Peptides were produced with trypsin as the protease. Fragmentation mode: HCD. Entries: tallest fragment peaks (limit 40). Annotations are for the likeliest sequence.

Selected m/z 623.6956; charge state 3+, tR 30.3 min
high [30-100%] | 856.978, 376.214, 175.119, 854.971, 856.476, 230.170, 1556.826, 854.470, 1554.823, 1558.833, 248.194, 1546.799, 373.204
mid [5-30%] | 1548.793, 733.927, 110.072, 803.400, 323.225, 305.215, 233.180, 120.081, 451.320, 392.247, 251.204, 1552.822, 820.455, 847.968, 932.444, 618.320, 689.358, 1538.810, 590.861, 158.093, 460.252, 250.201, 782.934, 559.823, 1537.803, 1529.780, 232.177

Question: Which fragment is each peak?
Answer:
175.119	y1 +R
460.252	y4 +GVE
618.320	y6 +SA
689.358	y7 +A
803.400	y8 +N
932.444	y9 +E
392.247	b1 +[TMTpro]-S
590.861	b5^2
733.927	b9^2
158.093	y1-NH3
305.215	tag ion

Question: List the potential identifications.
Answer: [TMTpro]-SIK[TMTpro]ENASAGVER, probability 0.99